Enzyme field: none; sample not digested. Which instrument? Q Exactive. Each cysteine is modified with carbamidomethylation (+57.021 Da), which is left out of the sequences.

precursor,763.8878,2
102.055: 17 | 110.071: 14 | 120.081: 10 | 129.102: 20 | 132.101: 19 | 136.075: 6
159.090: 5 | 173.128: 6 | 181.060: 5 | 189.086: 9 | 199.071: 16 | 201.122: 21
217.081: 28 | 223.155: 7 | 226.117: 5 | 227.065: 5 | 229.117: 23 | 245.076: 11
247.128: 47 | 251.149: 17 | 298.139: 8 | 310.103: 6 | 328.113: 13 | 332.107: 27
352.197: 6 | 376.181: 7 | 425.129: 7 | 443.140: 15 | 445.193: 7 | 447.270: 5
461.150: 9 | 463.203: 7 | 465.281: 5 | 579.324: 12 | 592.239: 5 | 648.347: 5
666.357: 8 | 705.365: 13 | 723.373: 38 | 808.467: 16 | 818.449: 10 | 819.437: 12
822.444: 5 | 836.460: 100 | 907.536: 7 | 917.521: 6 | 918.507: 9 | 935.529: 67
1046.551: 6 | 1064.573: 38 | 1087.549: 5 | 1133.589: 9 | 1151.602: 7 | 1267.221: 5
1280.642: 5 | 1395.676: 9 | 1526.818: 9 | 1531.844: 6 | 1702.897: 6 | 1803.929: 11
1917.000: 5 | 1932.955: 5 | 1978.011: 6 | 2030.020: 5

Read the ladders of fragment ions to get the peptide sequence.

For the precursor at m/z 763.8878 in charge state 2+, the neutral mass is 1525.761 Da.

y series | from C-terminus | start H2O + H+ (19.018):
y1 132.101: +113.083 = L/I
y2 247.128: +115.027 = D
y4 463.203: +216.075 = a gap consistent with D + T, or E + S
y5 592.239: +129.036 = E
Spacing between the final y ion and MH+: 934.53 = an unresolved gap

From the N-terminus, the b series, with one proton (1.007) as its origin:
b2 251.149: +250.142 = a gap consistent with H + L/I
b3 352.197: +101.048 = T
b4 465.281: +113.084 = L/I
b5 579.324: +114.043 = N
b6 666.357: +87.033 = S
b7 723.373: +57.016 = G
b8 836.460: +113.087 = L/I
b9 935.529: +99.069 = V
b10 1064.573: +129.044 = E
b11 1151.602: +87.029 = S
b12 1280.642: +129.040 = E
b13 1395.676: +115.034 = D
MH+ - H2O - last b ion: 113.08 = L/I

Combined: <250.142>TLNSGLVESEDL. These steps give only the mass of each gap. Mass does not tell L from I, so L stands for either.

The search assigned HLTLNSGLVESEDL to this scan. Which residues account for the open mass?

The gap of 250.142 is HL, calculated 250.143.
Its calculated mass is 1525.762 Da, and the precursor gives 1525.761.

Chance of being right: 99%
Peaks accounted for: {"b8": 836.460, "b9": 935.529, "y2": 247.128, "b7": 723.373, "b10": 1064.573, "int(ES)": 217.081, "int(SED)": 332.107, "y2-H2O": 229.117, "y1": 132.101, "b2": 251.149, "Imm-E": 102.055, "int(ES-H2O)": 199.071, "a8": 808.467, "Imm-H": 110.071, "b7-H2O": 705.365, "b5": 579.324, "b8-NH3": 819.437, "int(ED)": 245.076, "b8-H2O": 818.449, "int(ES-CO)": 189.086, "b13": 1395.676, "int(ESED)": 461.150, "b9-NH3": 918.507, "b11-H2O": 1133.589, "b6": 666.357, "b11": 1151.602, "a9": 907.536, "y4-H2O": 445.193, "y4": 463.203, "a2": 223.155, "b9-H2O": 917.521, "b3": 352.197, "b10-H2O": 1046.551, "b4": 465.281, "b12": 1280.642, "y5": 592.239, "int(ED-H2O)": 227.065, "b6-H2O": 648.347, "b4-H2O": 447.270}